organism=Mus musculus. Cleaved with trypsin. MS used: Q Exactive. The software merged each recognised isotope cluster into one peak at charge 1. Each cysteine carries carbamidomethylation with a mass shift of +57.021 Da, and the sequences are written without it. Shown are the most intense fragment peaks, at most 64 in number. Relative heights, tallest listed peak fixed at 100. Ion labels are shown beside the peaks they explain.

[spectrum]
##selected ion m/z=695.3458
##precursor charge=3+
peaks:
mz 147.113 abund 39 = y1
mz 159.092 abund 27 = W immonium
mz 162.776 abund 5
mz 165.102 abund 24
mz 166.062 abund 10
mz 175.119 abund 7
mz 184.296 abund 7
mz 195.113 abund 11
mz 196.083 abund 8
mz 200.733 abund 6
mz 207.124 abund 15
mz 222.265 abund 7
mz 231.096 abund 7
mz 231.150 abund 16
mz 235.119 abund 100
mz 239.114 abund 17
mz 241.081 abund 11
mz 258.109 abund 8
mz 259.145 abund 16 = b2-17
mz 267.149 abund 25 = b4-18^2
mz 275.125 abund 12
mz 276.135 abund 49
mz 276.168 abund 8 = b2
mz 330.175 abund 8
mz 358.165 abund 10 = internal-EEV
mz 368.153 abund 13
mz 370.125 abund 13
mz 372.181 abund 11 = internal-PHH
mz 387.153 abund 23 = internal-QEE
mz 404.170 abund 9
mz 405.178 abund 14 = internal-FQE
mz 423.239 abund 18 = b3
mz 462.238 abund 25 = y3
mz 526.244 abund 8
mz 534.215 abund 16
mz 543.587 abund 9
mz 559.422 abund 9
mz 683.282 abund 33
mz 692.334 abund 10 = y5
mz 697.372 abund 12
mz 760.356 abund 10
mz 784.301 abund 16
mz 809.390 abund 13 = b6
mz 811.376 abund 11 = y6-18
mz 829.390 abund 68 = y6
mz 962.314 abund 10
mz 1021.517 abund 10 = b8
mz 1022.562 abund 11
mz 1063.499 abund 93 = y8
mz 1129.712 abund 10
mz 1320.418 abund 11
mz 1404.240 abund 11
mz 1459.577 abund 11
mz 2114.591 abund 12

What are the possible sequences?
* KFFQEEVIPHHTEWEK	secure

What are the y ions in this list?
y1, y3, y5, y6 and y8.

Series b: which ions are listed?
b2, b3, b6 and b8.

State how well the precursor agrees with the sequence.
Theoretical m/z = 695.3461, thus error = -0.4 ppm.